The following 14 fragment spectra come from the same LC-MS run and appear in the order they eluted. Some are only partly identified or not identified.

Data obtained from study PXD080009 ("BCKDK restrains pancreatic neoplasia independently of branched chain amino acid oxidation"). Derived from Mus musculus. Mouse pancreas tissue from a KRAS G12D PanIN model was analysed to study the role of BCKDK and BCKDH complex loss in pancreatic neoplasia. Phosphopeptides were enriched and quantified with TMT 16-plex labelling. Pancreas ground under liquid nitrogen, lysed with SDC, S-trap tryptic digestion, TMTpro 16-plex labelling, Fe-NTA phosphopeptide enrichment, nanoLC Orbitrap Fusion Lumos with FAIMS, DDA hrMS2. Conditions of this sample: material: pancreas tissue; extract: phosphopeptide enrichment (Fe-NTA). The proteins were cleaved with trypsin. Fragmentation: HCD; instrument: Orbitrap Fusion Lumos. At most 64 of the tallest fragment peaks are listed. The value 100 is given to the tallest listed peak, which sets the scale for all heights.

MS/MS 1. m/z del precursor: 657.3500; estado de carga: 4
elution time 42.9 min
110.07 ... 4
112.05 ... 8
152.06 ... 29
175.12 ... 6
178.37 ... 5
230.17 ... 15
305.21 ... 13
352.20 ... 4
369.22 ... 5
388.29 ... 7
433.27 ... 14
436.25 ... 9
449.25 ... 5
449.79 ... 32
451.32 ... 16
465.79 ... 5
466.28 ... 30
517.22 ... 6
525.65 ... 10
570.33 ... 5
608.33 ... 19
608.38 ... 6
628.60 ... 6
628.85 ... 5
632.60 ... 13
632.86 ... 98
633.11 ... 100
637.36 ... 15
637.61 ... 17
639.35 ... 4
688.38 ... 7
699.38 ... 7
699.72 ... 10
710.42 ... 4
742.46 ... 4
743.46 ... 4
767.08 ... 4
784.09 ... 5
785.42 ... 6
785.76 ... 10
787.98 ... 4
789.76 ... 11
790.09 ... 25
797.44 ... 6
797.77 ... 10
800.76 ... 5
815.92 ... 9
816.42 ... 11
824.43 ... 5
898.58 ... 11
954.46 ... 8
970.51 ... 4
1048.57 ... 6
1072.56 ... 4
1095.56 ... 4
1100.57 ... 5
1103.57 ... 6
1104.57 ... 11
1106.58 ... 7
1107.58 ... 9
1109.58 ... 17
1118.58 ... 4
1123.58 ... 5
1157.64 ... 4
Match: (+304.21)-QHS(+79.97)AEDK(+304.21)EDK(+304.21)PPPR
Assignment confidence: high
Fragment ions: 633.11 [p-H3PO4++++ isotope], 632.86 [p-H3PO4++++], 449.79 [y5++], 466.28 [y4+], 433.27 [b1+], 305.21 [intact tag], 816.42 [b9-H3PO4++ isotope], 898.58 [y5+], 525.65 [y8+++], 815.92 [b9-H3PO4++], 954.46 [b6-H3PO4+], 175.12 [y1+], 1048.57 [y13-H3PO4++], 369.22 [y3+], 570.33 [b2+], 449.25 [y4-NH3+], 352.20 [y3-NH3+], 787.98 [y8++], 639.35 [b3-H3PO4+], 110.07 [Imm-H]

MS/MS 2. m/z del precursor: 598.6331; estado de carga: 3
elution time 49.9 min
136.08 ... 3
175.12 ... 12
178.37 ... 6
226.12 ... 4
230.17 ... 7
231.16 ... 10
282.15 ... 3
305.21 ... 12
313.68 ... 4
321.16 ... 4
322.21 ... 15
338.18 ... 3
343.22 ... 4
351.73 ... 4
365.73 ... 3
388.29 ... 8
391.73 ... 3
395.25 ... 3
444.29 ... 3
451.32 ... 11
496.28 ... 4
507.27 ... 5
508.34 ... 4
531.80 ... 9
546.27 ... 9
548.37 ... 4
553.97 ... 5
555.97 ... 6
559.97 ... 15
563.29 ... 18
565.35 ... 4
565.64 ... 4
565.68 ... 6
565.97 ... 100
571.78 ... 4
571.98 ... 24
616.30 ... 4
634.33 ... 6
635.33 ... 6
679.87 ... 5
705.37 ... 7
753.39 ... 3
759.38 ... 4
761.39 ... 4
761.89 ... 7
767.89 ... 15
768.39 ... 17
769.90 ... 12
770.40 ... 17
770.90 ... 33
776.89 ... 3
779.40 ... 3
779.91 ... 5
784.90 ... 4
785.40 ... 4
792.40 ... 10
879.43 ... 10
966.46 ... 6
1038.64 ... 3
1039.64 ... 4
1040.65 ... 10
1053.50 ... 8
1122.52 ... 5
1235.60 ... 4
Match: (+304.21)-RLS(+79.97)SSSSAAPQYR
Assignment confidence: high
Fragment ions: 565.97 [p-H3PO4+++], 563.29 [y4+], 322.21 [b3-H3PO4++], 175.12 [y1+], 305.21 [intact tag], 792.40 [y7+], 231.16 [b1++], 879.43 [y8+], 546.27 [y4-NH3+], 531.80 [b8-H3PO4++], 1053.50 [y10+], 705.37 [y6+], 966.46 [y9+], 634.33 [y5+], 679.87 [b11-H3PO4++], 1122.52 [y11-H3PO4+], 616.30 [b9++], 1235.60 [y12-H3PO4+], 496.28 [b7-H3PO4++], 226.12 [internal-PQ], 571.78 [b8-H2O++], 321.16 [y2-NH3+], 136.08 [Imm-Y], 365.73 [b4-H3PO4++], 338.18 [y2+], 282.15 [y4++]

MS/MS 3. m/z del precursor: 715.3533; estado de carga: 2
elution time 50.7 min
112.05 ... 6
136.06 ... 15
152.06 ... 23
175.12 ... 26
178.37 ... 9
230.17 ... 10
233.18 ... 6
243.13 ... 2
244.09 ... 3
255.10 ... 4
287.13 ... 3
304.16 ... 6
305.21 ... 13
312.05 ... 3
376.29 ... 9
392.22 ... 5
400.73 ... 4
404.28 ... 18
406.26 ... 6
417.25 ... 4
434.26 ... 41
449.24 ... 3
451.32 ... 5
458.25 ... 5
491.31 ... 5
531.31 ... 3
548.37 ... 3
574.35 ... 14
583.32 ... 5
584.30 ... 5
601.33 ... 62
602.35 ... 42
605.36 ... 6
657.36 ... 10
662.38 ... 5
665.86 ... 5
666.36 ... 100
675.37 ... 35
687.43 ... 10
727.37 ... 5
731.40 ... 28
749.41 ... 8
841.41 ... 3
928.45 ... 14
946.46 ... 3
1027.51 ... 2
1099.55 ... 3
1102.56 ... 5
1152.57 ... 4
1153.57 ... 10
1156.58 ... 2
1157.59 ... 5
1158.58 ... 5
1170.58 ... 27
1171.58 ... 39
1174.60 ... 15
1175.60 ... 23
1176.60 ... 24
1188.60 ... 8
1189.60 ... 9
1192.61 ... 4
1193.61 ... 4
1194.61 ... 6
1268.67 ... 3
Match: (+304.21)-VSNGS(+79.97)PSLER
Assignment confidence: high
Fragment ions: 666.36 [p-H3PO4++], 601.33 [y5+], 731.40 [b5-H3PO4+], 175.12 [y1+], 404.28 [b1+], 928.45 [y9-H3PO4+], 305.21 [intact tag], 376.29 [a1+], 304.16 [y2+], 605.36 [b3+], 727.37 [y7-H3PO4+], 491.31 [b2+], 662.38 [b4+], 584.30 [y5-NH3+], 583.32 [y5-H2O+], 417.25 [y3+], 287.13 [y2-NH3+], 841.41 [y8-H3PO4+]

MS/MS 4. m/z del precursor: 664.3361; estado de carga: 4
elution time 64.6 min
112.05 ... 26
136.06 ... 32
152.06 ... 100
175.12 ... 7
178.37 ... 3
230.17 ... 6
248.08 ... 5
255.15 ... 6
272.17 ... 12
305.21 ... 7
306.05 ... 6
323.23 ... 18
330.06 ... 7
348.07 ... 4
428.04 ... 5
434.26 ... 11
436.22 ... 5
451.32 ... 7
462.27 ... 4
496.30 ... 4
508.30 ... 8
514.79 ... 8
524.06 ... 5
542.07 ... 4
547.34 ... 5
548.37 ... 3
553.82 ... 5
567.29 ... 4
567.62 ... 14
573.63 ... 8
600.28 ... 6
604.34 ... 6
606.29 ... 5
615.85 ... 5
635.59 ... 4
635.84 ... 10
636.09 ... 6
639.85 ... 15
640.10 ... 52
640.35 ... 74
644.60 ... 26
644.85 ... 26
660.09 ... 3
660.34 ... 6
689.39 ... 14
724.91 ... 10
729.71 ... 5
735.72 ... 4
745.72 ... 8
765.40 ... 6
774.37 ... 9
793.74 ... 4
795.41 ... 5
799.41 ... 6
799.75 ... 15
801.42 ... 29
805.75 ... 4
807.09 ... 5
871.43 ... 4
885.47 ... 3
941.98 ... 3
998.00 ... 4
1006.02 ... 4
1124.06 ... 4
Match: (+304.21)-REPPPPQTLGAPGT(+79.97)PPQADSTR
Assignment confidence: fairly high
Fragment ions: 639.85 [p-H3PO4++++], 689.39 [b10++], 724.91 [b11++], 774.37 [y7+], 175.12 [y1+], 305.21 [intact tag], 604.34 [b8++], 660.34 [p-NH3++++ isotope], 436.22 [y8++], 553.82 [b7++], 871.43 [y8+], 660.09 [p-NH3++++]

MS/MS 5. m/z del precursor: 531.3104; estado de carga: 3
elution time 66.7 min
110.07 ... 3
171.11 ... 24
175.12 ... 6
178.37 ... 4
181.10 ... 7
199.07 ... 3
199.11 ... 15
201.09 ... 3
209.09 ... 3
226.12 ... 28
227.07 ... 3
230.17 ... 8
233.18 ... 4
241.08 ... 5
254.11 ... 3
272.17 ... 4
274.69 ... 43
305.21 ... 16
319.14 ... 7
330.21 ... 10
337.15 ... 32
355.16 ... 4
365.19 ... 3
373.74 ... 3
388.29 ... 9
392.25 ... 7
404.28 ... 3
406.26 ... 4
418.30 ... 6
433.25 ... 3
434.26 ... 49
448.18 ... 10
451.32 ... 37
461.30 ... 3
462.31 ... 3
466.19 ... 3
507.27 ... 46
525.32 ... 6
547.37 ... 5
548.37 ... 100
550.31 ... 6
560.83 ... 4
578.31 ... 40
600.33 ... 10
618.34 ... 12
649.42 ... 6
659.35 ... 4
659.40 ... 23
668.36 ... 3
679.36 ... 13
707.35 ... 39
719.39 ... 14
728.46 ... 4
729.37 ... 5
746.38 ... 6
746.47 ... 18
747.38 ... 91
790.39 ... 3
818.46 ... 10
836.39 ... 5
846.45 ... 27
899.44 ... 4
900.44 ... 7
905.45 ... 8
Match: (+304.21)-EPSEVPTPK(+304.21)
Assignment confidence: high
Fragment ions: 548.37 [y2+], 747.38 [b4+], 434.26 [b1+], 274.69 [y2++], 451.32 [y1+], 846.45 [b5+], 171.11 [internal-PT-CO], 746.47 [y4+], 305.21 [intact tag], 199.11 [internal-PT], 719.39 [a4+], 618.34 [b3+], 818.46 [a5+], 600.33 [b3-H2O+], 181.10 [internal-PT-H2O], 649.42 [y3+], 729.37 [b4-H2O+], 406.26 [a1+], 728.46 [y4-H2O+], 373.74 [y4++]

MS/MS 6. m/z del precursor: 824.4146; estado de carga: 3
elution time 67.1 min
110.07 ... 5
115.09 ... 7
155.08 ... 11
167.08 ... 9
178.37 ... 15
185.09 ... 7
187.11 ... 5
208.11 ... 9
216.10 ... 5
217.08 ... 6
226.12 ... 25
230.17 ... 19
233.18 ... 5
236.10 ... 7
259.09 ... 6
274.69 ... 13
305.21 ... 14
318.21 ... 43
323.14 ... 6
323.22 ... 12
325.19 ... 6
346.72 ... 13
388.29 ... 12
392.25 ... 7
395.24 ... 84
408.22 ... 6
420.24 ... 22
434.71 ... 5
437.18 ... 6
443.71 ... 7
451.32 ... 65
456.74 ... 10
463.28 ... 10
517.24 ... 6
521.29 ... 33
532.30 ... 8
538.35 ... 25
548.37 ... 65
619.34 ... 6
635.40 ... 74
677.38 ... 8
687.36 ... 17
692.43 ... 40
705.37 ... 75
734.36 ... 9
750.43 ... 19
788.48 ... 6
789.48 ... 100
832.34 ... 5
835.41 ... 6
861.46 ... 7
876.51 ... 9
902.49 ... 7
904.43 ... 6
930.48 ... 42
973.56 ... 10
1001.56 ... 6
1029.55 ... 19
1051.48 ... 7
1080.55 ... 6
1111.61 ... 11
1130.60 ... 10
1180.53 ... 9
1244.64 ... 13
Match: (+304.21)-DTPSPQVTGGSS(+79.97)PSPGPSK(+304.21)
Assignment confidence: fairly high
Close rivals: (+304.21)-DTPSPQVTGGS(+79.97)SPSPGPSK(+304.21), very low
The fragments leave the site open.
Fragment ions (top candidate): 789.48 [y5+], 395.24 [y5++], 705.37 [b4+], 635.40 [y3+], 451.32 [y1+], 318.21 [y3++], 930.48 [b6+], 692.43 [y4+], 521.29 [b2+], 538.35 [y2+], 226.12 [internal-PQ], 420.24 [b1+], 1029.55 [b7+], 687.36 [b4-H2O+], 305.21 [intact tag], 1244.64 [b10+], 346.72 [y4++], 155.08 [internal-PG], 1130.60 [b8+], 973.56 [y7+], 876.51 [y6+], 167.08 [internal-PS-H2O], 677.38 [a4+], 902.49 [a6+], 185.09 [internal-PS], 392.25 [a1+], 1001.56 [a7+], 325.19 [internal-PQV], 835.41 [y14++], 216.10 [internal-TGG]

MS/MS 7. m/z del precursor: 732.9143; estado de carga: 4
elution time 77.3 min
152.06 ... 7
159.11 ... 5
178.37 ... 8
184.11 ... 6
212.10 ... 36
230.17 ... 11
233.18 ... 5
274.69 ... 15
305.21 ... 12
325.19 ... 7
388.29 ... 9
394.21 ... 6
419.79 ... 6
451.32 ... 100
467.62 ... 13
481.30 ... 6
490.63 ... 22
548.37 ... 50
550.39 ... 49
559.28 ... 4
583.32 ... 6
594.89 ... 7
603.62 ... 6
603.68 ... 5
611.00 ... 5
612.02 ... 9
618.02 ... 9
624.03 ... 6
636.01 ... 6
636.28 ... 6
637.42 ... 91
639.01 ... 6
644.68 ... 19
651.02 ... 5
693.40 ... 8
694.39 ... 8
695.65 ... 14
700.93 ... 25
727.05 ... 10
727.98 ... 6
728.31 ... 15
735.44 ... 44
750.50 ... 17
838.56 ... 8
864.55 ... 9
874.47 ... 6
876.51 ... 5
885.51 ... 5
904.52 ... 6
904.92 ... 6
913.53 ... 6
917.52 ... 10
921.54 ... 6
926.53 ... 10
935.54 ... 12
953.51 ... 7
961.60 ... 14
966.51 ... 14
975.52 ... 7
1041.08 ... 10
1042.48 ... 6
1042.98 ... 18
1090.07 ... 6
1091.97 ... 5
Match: (+304.21)-TK(+304.21)PPRPDS(+79.97)PTTTPNISVK(+304.21)
Assignment confidence: high
Fragment ions: 451.32 [y1+], 637.42 [y3+], 550.39 [y2+], 735.44 [b8-H3PO4++], 212.10 [internal-PN], 700.93 [b7++], 750.50 [y4+], 961.60 [y6+], 467.62 [b7+++], 935.54 [b12-H3PO4++], 305.21 [intact tag], 1041.08 [b14-H3PO4++], 727.05 [b14+++], 864.55 [y5+], 838.56 [b2+], 325.19 [internal-PNI], 975.52 [b12-H2O++], 594.89 [b5++], 419.79 [b2++], 481.30 [y6++], 184.11 [internal-PN-CO], 1090.07 [b14++], 874.47 [b10-H2O++]

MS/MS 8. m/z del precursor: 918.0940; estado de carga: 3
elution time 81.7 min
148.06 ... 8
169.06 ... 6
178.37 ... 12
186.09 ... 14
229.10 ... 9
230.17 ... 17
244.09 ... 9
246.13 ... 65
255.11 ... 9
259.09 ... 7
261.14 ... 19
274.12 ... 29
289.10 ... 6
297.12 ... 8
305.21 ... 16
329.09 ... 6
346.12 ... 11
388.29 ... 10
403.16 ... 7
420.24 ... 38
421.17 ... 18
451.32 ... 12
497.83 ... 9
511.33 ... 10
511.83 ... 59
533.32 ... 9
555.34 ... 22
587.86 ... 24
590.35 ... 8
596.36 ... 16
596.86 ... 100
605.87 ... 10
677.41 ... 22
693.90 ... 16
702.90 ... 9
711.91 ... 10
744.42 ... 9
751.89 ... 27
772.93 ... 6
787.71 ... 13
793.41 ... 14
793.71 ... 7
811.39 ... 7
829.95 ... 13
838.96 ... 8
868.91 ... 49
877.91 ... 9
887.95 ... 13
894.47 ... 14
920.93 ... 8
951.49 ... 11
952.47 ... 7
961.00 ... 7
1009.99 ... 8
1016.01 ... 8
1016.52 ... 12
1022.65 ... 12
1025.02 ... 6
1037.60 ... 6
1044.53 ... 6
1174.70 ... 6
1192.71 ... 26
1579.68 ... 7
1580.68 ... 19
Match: (+304.21)-DLGK(+304.21)ST(+79.97)PDTGNENEGQC(+57.02)LE
Assignment confidence: high
Fragment ions: 596.86 [b6-H3PO4++], 246.13 [internal-C(+57.02)L-CO], 511.83 [b4++], 420.24 [b1+], 274.12 [internal-C(+57.02)L], 751.89 [b8++], 1192.71 [b6-H3PO4+], 555.34 [b5++], 261.14 [y2+], 421.17 [y3+], 305.21 [intact tag], 793.41 [b9-H2O++], 186.09 [internal-GQ], 887.95 [b11++], 1022.65 [b4+], 346.12 [internal-GQC(+57.02)], 244.09 [internal-NE], 702.90 [b8-H3PO4++], 533.32 [b2+], 148.06 [y1+], 590.35 [b3+], 838.96 [b11-H3PO4++], 952.47 [b12++], 403.16 [y3-H2O+], 289.10 [internal-QC(+57.02)], 1025.02 [b14-H3PO4++]

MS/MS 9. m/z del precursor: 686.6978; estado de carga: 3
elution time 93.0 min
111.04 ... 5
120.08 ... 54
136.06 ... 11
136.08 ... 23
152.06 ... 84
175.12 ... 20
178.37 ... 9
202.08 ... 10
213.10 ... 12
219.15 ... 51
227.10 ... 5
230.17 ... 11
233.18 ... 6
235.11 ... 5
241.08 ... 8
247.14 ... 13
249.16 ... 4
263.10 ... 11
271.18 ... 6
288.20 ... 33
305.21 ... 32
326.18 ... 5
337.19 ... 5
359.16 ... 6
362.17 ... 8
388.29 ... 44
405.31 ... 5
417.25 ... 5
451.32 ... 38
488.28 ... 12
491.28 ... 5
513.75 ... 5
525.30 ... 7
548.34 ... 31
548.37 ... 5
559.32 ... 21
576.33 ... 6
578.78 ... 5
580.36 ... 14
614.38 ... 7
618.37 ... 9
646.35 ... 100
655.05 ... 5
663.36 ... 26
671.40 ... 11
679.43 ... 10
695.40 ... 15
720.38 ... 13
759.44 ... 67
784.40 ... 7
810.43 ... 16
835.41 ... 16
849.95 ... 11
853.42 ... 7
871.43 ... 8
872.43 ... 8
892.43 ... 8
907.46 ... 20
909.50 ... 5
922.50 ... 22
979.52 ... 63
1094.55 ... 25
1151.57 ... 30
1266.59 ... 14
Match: (+304.21)-GYC(+57.02)VSLTSNTGYK(+304.21)
Assignment confidence: fairly high
Fragment ions: 451.32 [y1+], 305.21 [intact tag], 136.08 [Imm-Y], 671.40 [y3+], 872.43 [b5+ isotope], 871.43 [b5+], 853.42 [b5-H2O+], 614.38 [y2+], 525.30 [b2+], 784.40 [b4+]

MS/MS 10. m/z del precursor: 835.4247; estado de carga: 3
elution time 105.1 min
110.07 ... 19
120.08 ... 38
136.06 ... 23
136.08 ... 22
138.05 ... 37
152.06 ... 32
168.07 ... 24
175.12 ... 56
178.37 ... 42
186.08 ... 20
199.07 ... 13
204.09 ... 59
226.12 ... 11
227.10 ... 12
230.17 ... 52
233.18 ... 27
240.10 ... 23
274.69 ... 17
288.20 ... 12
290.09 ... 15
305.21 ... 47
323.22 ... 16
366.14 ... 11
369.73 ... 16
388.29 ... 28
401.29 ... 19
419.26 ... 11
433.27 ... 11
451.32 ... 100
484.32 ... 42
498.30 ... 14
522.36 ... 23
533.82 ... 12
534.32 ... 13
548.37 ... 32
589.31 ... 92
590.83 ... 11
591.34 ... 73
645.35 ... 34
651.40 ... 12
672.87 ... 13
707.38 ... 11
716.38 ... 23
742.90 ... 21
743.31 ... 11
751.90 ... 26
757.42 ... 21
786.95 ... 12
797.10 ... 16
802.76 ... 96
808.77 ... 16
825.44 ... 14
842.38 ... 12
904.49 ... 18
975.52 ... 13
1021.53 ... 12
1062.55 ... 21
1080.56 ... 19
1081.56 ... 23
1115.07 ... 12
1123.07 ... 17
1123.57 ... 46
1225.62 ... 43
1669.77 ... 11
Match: (+304.21)-K(+304.21)EEADYSAFGTDT(+79.97)LIR
Assignment confidence: medium
Close rivals: (+304.21)-K(+304.21)EEADYSAFGT(+79.97)DTLIR, very low
The fragments leave the site open.
Fragment ions (top candidate): 802.76 [p-H3PO4+++], 591.34 [b5++], 175.12 [y1+], 305.21 [intact tag], 1225.62 [y11-H3PO4+], 484.32 [y4-H3PO4+], 120.08 [Imm-F], 751.90 [b8++], 716.38 [b7++], 136.08 [Imm-Y], 757.42 [y7-H3PO4+], 1062.55 [y10-H3PO4+], 742.90 [b8-H2O++], 401.29 [y3+], 498.30 [b3++], 825.44 [b9++], 672.87 [b6++], 534.32 [b4++ isotope], 975.52 [y9-H3PO4+], 533.82 [b4++], 288.20 [y2+], 1669.77 [y15-H3PO4+], 707.38 [b7-H2O++]

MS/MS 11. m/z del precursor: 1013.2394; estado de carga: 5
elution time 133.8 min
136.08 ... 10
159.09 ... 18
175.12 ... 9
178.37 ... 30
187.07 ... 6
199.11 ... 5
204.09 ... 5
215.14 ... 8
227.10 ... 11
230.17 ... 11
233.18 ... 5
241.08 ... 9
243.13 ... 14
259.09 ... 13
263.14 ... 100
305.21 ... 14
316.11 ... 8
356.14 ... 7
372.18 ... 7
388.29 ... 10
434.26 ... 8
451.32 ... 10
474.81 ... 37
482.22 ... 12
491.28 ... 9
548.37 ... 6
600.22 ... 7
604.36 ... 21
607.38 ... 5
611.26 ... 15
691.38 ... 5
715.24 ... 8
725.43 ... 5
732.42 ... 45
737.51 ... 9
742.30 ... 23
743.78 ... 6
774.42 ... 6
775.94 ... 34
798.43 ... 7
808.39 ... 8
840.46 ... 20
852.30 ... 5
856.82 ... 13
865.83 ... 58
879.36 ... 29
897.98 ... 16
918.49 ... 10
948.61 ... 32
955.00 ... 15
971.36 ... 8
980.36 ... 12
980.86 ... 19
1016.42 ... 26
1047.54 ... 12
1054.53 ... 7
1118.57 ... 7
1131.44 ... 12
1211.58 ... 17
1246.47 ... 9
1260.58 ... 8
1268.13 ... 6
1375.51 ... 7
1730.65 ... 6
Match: (+304.21)-EGIQWEAK(+304.21)EDNS(+79.97)EGEEILEEVGGDPEEEDDHHMEFC(+57.02)R
Assignment confidence: high
Fragment ions: 865.83 [y13++], 732.42 [b4+], 775.94 [b8++], 879.36 [y6+], 1016.42 [y7+], 742.30 [y5+], 604.36 [b3+], 840.46 [b9++], 980.86 [y16++ isotope], 159.09 [Imm-W], 1211.58 [b16-H3PO4++], 897.98 [b10++], 955.00 [b11++], 611.26 [y4+], 243.13 [internal-EI], 305.21 [intact tag], 259.09 [internal-EE], 856.82 [y13-H2O++], 980.36 [y16++], 482.22 [y3+], 1047.54 [b6+], 1131.44 [y8+], 227.10 [internal-PE], 918.49 [b5+], 1246.47 [y9+], 491.28 [b2+], 241.08 [internal-EE-H2O], 175.12 [y1+], 971.36 [y16-H2O++], 434.26 [b1+], 316.11 [internal-EGE], 215.14 [internal-EI-CO], 715.24 [internal-PEEEDD], 1260.58 [b16++], 372.18 [internal-EEI], 1375.51 [y10+], 1118.57 [b7+], 356.14 [internal-PEE], 600.22 [internal-PEEED], 187.07 [internal-EG], 1730.65 [y13+], 1268.13 [b17-H3PO4++], 743.78 [y11-H2O++], 199.11 [internal-PE-CO]

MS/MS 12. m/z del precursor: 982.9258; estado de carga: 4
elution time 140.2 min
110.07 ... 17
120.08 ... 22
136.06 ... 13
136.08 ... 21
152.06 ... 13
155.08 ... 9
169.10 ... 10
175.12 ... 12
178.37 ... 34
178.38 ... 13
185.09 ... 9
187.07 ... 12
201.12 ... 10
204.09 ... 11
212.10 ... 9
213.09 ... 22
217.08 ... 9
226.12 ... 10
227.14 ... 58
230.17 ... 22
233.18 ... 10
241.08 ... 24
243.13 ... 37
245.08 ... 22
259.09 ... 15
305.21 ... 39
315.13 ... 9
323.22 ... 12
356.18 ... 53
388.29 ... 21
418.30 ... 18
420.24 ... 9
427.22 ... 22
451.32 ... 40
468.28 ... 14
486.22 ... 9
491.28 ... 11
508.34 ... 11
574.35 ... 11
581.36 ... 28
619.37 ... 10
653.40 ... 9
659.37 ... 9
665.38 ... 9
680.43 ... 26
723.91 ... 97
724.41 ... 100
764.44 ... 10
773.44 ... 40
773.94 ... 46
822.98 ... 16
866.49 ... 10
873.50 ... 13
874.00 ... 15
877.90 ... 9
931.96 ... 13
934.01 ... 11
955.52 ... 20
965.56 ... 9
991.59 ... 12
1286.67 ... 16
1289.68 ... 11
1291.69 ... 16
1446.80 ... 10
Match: (+42.01)-ALEAGDMEEGQLS(+79.97)DSDS(+79.97)DMTVVPSDRPLQMAK(+304.21)
Assignment confidence: very low
Close rivals: (+42.01)-ALEAGDMEEGQLS(+79.97)DS(+79.97)DSDMTVVPSDRPLQMAK(+304.21), very low; (+42.01)-ALEAGDMEEGQLSDS(+79.97)DS(+79.97)DMTVVPSDRPLQMAK(+304.21), very low
The fragments leave the site open.
Fragment ions (top candidate): 724.41 [y10++ isotope], 723.91 [y10++], 227.14 [b2+], 356.18 [b3+], 773.94 [y11++ isotope], 451.32 [y1+], 773.44 [y11++], 305.21 [intact tag], 427.22 [b4+], 822.98 [y12++], 874.00 [y13++ isotope], 873.50 [y13++], 991.59 [y6+], 574.35 [y7++], 1446.80 [y10+], 315.13 [internal-EGQ], 653.40 [y3+]

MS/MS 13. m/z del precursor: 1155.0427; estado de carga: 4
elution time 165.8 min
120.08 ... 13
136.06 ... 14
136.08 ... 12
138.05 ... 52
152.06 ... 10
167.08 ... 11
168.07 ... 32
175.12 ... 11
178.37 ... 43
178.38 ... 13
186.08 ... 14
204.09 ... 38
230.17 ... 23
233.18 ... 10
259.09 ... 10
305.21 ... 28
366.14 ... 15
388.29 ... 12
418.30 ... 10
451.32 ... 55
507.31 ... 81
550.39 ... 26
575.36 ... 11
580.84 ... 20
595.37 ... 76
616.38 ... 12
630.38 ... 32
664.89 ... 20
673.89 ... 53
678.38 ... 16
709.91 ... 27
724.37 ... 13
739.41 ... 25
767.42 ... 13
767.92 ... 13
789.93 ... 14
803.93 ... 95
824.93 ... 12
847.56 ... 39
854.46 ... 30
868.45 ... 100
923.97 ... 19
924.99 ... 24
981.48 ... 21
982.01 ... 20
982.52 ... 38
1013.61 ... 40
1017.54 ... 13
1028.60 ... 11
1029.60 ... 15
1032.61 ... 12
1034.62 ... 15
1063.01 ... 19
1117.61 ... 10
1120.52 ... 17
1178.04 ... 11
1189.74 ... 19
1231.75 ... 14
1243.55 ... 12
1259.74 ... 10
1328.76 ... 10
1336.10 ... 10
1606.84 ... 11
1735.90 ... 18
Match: (+304.21)-NRPLLDFVSMEELNAMDDYDS(+79.97)EDDNDWRPTVVK(+304.21)
Assignment confidence: high
Fragment ions: 868.45 [b12++], 803.93 [b11++], 507.31 [b6++], 595.37 [y7++], 451.32 [y1+], 673.89 [b9++], 1013.61 [b6+], 847.56 [y5+], 982.52 [b14++ isotope], 630.38 [b8++], 305.21 [intact tag], 709.91 [y9++], 550.39 [y2+], 739.41 [b10++], 924.99 [b13++], 981.48 [y14-H3PO4++], 982.01 [b14++], 580.84 [b7++], 664.89 [b9-H2O++], 1063.01 [y15-H3PO4++], 1189.74 [y7+], 923.97 [y13-H3PO4++], 1735.90 [b12+], 1120.52 [y16-H3PO4++], 1231.75 [a8+], 120.08 [Imm-F], 767.92 [y10++ isotope], 767.42 [y10++], 1017.54 [b15++], 1243.55 [y18-H3PO4++], 824.93 [y11++], 136.08 [Imm-Y], 575.36 [b2+], 1178.04 [y17-H3PO4++], 259.09 [internal-EE], 1328.76 [b9-H2O+], 1336.10 [y20-H3PO4++], 1259.74 [b8+]

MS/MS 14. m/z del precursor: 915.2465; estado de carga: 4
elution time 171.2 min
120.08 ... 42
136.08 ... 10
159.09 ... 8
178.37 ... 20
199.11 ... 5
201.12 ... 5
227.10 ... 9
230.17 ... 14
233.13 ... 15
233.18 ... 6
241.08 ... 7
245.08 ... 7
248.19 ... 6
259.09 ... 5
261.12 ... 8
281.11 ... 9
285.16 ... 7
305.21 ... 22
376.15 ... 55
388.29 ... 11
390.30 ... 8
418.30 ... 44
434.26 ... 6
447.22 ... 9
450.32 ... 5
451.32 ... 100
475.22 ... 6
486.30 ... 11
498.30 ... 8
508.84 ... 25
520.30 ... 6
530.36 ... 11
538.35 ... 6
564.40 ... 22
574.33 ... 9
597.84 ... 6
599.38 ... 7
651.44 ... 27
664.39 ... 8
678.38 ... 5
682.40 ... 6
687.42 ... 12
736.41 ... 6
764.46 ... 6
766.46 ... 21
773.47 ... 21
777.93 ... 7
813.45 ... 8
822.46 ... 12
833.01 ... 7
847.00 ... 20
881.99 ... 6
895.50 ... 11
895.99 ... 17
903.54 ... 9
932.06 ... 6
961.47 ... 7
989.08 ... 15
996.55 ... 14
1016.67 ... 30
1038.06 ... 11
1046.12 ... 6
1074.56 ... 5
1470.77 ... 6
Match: (+304.21)-LPK(+304.21)S(+79.97)PPYTAFLGNLPYDVTEDSIK(+304.21)
Assignment confidence: high
Fragment ions: 451.32 [y1+], 376.15 [internal-PYD], 418.30 [b1+], 120.08 [Imm-F], 1016.67 [b4-H3PO4+], 651.44 [y3+], 508.84 [b4-H3PO4++], 305.21 [intact tag], 564.40 [y2+], 766.46 [y4+], 773.47 [b9-H3PO4++], 847.00 [b10-H3PO4++], 895.99 [b10++], 233.13 [internal-PY-CO], 989.08 [b13-H3PO4++], 996.55 [y6+], 822.46 [b9++], 687.42 [b7-H3PO4++], 1038.06 [b13++], 895.50 [y5+], 530.36 [internal-PK(+304.21)], 136.08 [Imm-Y], 903.54 [b11-H3PO4++], 261.12 [internal-PY], 390.30 [a1+], 813.45 [b9-H2O++], 285.16 [internal-LGN], 777.93 [b8-H2O++], 245.08 [internal-ED], 932.06 [b12-H3PO4++], 1470.77 [y10+], 736.41 [b7++], 475.22 [internal-PYDV], 597.84 [b5-NH3++], 201.12 [internal-VT]